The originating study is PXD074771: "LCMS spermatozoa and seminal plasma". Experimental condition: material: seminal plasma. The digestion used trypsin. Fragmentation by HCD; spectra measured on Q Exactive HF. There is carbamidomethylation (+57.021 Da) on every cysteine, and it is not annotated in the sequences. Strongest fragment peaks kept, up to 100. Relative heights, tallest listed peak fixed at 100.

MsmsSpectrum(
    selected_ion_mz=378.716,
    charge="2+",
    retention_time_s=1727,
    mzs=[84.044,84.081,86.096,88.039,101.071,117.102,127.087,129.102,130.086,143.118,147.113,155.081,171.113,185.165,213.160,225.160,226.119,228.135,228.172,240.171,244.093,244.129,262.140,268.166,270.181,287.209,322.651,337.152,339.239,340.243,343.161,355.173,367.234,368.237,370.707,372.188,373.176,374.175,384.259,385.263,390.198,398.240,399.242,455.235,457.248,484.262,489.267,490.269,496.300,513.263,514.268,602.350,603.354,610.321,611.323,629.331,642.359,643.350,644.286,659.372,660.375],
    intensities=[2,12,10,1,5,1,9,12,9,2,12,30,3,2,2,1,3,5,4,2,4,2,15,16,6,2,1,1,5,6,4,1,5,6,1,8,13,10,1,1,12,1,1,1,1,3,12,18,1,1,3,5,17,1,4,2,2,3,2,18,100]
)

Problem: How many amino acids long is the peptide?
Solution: Peptide length = 7 residues.

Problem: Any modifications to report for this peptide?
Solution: No, there is none to report.

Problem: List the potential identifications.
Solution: PGLVQDK (99%)

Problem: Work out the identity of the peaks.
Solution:
- 147.113: y1
- 262.140: y2
- 390.198: y3
- 489.267: y4
- 602.350: y5
- 659.372: y6
- 155.081: b2
- 268.166: b3
- 367.234: b4
- 610.321: b6
- 129.102: y1-H2O
- 130.086: y1-NH3
- 244.129: y2-H2O
- 372.188: y3-H2O
- 373.176: y3-NH3
- 127.087: a2
- 240.171: a3
- 339.239: a4
- 143.118: int GL-CO
- 171.113: int GL
- 185.165: int LV-CO
- 213.160: int LV
- 228.135: int VQ
- 244.093: int QD
- 270.181: int GLV
- 343.161: int VQD
- 398.240: int GLVQ
- 84.044: imm Q-NH3
- 84.081: imm K-NH3
- 86.096: imm L/I
- 88.039: imm D
- 101.071: imm Q

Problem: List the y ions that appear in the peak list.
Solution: y1, y2, y3, y4, y5 and y6.

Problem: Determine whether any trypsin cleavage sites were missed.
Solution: It has none.

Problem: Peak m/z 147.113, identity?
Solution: At m/z 147.113 the ion is y1, which denotes the last residue (K), charge 1+.

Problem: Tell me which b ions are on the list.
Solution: b2, b3, b4 and b6.